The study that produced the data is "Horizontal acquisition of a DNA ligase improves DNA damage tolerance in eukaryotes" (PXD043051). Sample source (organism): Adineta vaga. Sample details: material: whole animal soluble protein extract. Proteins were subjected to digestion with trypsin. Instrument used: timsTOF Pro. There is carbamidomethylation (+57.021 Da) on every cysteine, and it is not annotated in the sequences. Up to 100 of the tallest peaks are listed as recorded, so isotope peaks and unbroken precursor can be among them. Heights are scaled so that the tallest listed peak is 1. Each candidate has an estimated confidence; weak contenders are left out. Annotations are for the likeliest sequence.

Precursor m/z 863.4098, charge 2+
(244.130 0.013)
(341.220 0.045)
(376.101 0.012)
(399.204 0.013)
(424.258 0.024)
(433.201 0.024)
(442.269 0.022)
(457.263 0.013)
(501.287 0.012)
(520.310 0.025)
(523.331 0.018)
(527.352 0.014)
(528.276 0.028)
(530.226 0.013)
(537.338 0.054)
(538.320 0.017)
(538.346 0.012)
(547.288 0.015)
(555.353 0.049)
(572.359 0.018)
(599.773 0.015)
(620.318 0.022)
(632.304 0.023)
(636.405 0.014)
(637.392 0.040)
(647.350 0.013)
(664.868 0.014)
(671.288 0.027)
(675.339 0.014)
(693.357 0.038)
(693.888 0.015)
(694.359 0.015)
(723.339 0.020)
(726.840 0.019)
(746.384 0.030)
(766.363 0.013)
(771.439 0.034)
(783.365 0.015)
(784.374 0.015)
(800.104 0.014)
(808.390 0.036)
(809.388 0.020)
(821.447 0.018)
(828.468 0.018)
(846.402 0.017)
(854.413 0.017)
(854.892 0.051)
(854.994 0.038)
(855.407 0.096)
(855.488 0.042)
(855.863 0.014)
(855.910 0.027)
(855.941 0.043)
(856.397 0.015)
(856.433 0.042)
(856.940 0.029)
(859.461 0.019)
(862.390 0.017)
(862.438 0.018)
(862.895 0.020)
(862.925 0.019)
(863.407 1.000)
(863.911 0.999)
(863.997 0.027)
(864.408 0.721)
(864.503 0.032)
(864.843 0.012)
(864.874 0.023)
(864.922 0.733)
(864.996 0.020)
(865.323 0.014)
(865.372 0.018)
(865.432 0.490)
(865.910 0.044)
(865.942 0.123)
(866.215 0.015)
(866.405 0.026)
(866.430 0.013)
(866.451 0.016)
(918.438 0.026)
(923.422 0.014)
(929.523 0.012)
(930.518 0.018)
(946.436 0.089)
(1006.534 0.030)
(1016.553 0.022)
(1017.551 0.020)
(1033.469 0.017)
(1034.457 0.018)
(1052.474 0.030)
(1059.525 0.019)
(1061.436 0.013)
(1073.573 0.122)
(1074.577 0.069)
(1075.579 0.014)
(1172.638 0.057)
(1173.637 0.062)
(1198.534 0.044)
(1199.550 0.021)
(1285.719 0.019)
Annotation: b2+ (244.130) | y3+ (433.201) | b5+ (528.276) | y9++ (599.773) | a6+ (647.350) | b6+ (675.339) | y5+ (693.357) | y5+ 13C (694.359) | y6+ (808.390) | y6+ 13C (809.388) | p-H2O++ (854.413) | p-NH3++ (854.892) | p++ (863.407) | p++ 13C (863.911) | p++ 13C2 (864.408) | b8+ (918.438) | y7+ (923.422) | b9+ (1033.469) | y8-NH3+ (1034.457) | y9+ (1198.534)
Top hit: KDNGLFQDDFIEER
Probability correct: 99%
Mods: none
Calculated monoisotopic mass: 1724.8006 Da
Error: +2.6 ppm
Matched intensity: 48%
Precursor neutral mass: 1724.805 Da
Residues the ladder does not order: K1-D2, N3-L5, F10-I11, E12-R14